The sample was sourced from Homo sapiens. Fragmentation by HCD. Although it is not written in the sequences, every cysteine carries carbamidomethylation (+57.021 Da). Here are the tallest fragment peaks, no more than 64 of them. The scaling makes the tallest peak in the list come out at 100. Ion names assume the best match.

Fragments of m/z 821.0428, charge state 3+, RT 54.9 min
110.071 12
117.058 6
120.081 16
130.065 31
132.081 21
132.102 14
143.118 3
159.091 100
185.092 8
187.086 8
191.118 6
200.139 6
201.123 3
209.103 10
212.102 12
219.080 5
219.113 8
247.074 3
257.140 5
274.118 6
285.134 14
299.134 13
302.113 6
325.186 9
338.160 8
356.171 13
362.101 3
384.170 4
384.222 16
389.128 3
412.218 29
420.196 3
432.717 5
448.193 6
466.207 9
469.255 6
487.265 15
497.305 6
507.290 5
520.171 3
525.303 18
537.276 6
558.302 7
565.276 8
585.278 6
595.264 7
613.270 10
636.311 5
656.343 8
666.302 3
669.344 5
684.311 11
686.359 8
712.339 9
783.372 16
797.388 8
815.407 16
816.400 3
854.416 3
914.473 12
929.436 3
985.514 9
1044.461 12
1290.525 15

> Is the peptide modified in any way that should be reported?
No reportable modification.

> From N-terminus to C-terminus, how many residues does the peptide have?
The peptide is 22 residues long.

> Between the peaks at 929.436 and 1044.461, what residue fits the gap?
The peaks are 115.025 apart, matching aspartate (D) with residue mass 115.027.

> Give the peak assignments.
y1 +L at 132.102, y4 +HFA at 487.265, y5 +A at 558.302, y6 +Q at 686.359, y7 +E at 815.407, y8 +V at 914.473, y9 +A at 985.514, b2 +SP at 185.092, b3 +N at 299.134, b4 +I at 412.218, b5 +I at 525.303, b6 +M at 656.343, b9 +SDA at 929.436, b10 +D at 1044.461, b12 +MD at 1290.525, y4-H2O at 469.255, y7-H2O at 797.388, b5-H2O at 507.290, a4 at 384.222, a5 at 497.305, int. FA-CO at 191.118, int. AH at 209.103, int. PN at 212.102, int. MS at 219.080, int. FA at 219.113, int. DM at 247.074, int. HF-CO at 257.140, int. DW-CO at 274.118, int. HF at 285.134, int. DW at 302.113, int. PNI at 325.186, int. AHF at 356.171, int. DMD at 362.101, int. SDAD at 389.128, int. EQAH at 466.207, imm H at 110.071, imm F at 120.081, imm W at 159.091

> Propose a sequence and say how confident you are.
SPNIIMSDADMDWAVEQAHFAL (confidence 0.99)

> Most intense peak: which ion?
That's imm W at m/z 159.091, in other words the immonium ion of tryptophan.